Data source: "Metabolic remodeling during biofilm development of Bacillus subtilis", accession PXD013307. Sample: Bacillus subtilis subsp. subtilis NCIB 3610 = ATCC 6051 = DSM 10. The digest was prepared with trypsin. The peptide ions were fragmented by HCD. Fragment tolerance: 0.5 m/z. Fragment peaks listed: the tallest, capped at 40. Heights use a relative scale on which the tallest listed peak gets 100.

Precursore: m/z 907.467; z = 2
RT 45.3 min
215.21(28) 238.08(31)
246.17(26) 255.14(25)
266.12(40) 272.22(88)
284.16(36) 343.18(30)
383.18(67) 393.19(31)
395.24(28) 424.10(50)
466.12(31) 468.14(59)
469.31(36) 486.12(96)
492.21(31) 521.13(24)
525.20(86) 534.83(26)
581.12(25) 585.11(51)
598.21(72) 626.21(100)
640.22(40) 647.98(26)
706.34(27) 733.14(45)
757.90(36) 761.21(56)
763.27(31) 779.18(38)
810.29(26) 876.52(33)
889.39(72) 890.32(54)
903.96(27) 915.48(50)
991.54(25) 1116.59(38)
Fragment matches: 626.21 = y5 | 763.27 = y6 +H | 876.52 = y7 +L | 991.54 = y8 +D | 757.90 = y13++ | 272.22 = a2
Peptide: WITGDSYDLHPLLQR [likely, 80%]; else WITGDSYDLHPILQR [long shot, 10%]
Leucine and isoleucine cannot be told apart here.
Precursor neutral mass: 1812.919 Da